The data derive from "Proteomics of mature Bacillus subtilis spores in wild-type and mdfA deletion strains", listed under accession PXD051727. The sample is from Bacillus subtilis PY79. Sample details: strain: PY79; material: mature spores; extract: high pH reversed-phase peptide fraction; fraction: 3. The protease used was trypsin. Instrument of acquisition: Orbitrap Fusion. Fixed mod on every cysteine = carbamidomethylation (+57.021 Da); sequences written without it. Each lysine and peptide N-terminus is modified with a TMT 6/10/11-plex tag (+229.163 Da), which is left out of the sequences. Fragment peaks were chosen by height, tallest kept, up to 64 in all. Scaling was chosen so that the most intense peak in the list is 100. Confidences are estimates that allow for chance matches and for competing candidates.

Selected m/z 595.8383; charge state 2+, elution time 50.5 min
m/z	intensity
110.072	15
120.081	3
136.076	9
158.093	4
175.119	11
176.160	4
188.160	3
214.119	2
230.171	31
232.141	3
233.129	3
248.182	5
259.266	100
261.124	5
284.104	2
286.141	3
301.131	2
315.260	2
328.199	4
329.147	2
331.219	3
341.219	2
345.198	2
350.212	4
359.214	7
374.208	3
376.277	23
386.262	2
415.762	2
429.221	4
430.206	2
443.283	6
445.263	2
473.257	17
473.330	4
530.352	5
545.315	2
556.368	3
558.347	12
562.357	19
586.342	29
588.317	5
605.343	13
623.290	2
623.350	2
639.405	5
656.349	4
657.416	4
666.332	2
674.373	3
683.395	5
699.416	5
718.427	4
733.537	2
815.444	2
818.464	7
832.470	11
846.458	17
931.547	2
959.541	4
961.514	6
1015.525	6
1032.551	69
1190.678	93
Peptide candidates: {"ENLPYLGR": "99%"}
Mods: only the fixed ones | Formula: C51[13C]4H88N13[15N]O15 | Monoisotopic mass: 1189.6658 Da | Mass error: -3.2 ppm | Bond coverage: 7 of 7 | Protein match: FMN-dependent NADH:quinone oxidoreductase 1 (azoR1, O35022) | Species: Bacillus subtilis | Neutral mass: 1189.662 Da | Order not fixed by the main ion series: none
Peak identities: imm. Y = 136.076, y1-NH3 = 158.093, y1 = 175.119, whole tag = 230.171, y2 = 232.141, y3-NH3 = 328.199, a1 = 331.219, b1 = 359.214, int(LPY) = 374.208, a2 = 445.263, b2 = 473.257, a3 = 558.347, b3 = 586.342, y5-NH3 = 588.317, y5 = 605.343, b4 = 683.395, y6 = 718.427, y7-NH3 = 815.444, a5 = 818.464, y7 = 832.470, b5 = 846.458, a6 = 931.547, b6 = 959.541, prec = 1190.678